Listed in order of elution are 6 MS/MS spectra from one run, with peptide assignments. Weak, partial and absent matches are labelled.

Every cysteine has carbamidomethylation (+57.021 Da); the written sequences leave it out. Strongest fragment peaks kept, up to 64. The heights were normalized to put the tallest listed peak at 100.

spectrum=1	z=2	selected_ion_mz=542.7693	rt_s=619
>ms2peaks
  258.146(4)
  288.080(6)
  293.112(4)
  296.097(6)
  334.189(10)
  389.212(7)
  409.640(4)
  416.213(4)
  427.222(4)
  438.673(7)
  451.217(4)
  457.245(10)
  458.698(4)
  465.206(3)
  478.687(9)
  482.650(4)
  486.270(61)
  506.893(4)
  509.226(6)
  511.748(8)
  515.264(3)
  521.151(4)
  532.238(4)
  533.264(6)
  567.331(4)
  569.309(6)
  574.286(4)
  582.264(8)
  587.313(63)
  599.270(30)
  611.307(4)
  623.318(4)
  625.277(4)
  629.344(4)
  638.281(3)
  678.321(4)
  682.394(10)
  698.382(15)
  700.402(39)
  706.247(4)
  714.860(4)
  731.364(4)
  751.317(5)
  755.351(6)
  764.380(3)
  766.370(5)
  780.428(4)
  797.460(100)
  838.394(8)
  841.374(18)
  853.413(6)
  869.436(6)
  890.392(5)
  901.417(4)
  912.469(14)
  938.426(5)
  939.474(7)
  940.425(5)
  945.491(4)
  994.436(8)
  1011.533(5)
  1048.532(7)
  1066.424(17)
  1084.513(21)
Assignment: GDDPLTPNQK [near certain, 99%]
Ion assignments: 797.460 y(7)+, 587.313 y(5)+, 486.270 y(4)+, 700.402 y(6)+, 599.270 b(6)+, 912.469 y(8)+, 682.394 y(6)-H2O+, 389.212 y(3)+, 569.309 y(5)-H2O+, 288.080 b(3)+, 938.426 b(9)+, 258.146 y(2)-NH3+, 678.321 b(7)-H2O+, 427.222 int. DPLT, 780.428 y(7)-NH3+

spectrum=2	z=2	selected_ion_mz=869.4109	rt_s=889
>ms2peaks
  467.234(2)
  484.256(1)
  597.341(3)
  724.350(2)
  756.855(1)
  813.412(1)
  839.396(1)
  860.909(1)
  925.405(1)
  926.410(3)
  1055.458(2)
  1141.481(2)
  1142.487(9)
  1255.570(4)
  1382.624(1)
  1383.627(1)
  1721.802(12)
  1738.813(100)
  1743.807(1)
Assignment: VGAQQLSESDANAEYR [very likely, 90%]
Ion assignments: 597.341 b(6)+, 467.234 y(3)+, 1141.481 y(10)+, 484.256 b(5)+, 1383.627 b(14)-NH3+, 813.412 b(8)+, 860.909 precursor-NH3++, 925.405 y(8)+, 1382.624 y(12)+

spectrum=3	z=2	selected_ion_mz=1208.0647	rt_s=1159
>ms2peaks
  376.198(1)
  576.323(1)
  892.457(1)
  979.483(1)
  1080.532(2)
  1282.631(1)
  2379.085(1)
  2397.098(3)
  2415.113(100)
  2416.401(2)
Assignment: EETEVEESSLTTTSGSTATVSGGR [toss-up, 60%]
Ion assignments: 2415.113 precursor+, 1080.532 y(12)+, 1282.631 y(14)+, 376.198 y(4)+, 576.323 y(6)+, 979.483 y(11)+, 892.457 y(10)+

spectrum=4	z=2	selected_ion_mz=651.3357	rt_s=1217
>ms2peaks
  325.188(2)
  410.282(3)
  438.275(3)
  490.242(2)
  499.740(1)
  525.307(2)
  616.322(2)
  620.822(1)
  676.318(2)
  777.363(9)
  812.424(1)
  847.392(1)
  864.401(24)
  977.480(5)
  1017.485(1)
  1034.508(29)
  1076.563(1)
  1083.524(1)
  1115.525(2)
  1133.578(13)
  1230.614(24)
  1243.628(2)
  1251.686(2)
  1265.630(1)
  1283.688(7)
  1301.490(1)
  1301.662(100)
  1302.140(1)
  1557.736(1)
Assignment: APVGLSTWNNSR [near certain, 99%]
Ion assignments: 1301.662 precursor+, 1034.508 y(9)+, 864.401 y(7)+, 1230.614 y(11)+, 1133.578 y(10)+, 777.363 y(6)+, 977.480 y(8)+, 438.275 b(5)+, 676.318 y(5)+, 325.188 b(4)+, 525.307 b(6)+, 490.242 y(4)+, 812.424 b(8)+, 1017.485 y(9)-NH3+

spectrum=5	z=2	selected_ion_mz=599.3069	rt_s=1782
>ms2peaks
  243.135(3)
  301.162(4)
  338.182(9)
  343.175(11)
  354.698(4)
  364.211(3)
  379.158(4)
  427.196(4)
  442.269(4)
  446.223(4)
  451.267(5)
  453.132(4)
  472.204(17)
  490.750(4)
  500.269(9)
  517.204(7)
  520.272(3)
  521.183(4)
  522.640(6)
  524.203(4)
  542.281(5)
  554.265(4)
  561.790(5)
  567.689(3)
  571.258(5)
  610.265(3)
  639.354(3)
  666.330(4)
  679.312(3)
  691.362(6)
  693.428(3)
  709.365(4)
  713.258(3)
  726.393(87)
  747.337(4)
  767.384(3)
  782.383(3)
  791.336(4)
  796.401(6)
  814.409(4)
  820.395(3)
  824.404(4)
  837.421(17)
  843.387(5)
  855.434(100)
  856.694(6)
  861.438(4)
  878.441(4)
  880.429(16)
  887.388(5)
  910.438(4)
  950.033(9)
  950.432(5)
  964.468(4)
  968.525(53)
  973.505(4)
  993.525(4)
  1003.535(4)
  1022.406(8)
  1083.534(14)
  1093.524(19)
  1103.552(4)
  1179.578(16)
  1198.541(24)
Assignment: NDLEQFIYR [very likely, 90%]
Ion assignments: 855.434 y(6)+, 726.393 y(5)+, 968.525 y(7)+, 837.421 y(6)-H2O+, 472.204 b(4)+, 1083.534 y(8)+, 338.182 y(2)+, 542.281 y(8)++, 843.387 b(7)-NH3+, 451.267 y(3)+, 709.365 y(5)-NH3+, 747.337 b(6)+, 243.135 int. LE

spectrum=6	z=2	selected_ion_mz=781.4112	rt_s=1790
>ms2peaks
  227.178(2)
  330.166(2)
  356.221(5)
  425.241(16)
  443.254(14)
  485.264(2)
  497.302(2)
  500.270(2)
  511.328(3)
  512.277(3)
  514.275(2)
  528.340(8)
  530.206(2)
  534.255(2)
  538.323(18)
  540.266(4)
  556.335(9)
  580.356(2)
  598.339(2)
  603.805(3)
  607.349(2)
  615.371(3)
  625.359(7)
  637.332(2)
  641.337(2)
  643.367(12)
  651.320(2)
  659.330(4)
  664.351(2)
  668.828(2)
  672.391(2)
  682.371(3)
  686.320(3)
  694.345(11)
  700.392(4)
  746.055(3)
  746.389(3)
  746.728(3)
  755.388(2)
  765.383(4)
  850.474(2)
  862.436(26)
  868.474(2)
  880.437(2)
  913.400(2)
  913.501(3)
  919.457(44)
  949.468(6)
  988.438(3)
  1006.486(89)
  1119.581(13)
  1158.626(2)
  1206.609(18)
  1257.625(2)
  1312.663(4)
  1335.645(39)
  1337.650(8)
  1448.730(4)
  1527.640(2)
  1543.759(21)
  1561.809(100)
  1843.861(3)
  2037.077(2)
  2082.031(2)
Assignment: LIESISGPAGVDEFK [near certain, 99%]
Ion assignments: 1006.486 y(10)+, 919.457 y(9)+, 1335.645 y(13)+, 862.436 y(8)+, 538.323 b(5)-H2O+, 1206.609 y(12)+, 425.241 b(4)-H2O+, 443.254 b(4)+, 1119.581 y(11)+, 643.367 b(6)+, 694.345 y(6)+, 556.335 b(5)+, 528.340 a(5)+, 625.359 b(6)-H2O+, 356.221 b(3)+, 700.392 b(7)+, 765.383 y(7)+, 1448.730 y(14)+, 659.330 y(13)-H2O++, 682.371 b(7)-H2O+, 603.805 y(12)++, 615.371 a(6)+, 227.178 b(2)+, 868.474 b(9)+, 330.166 int. IES, 637.332 y(5)+, 850.474 b(9)-H2O+

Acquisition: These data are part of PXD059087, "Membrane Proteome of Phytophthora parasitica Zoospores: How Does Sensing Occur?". The sample was sourced from Phytophthora nicotianae. Sample details: material: zoospore flagella membrane fraction; time: zoospore stage; medium: V8 liquid medium, then 2% water agar for 7 days, zoospores released in water; extract: membrane-enriched (Mem-PER), SDS-PAGE gel band in-gel tryptic digest. The digestion used trypsin. Instrument = timsTOF Pro.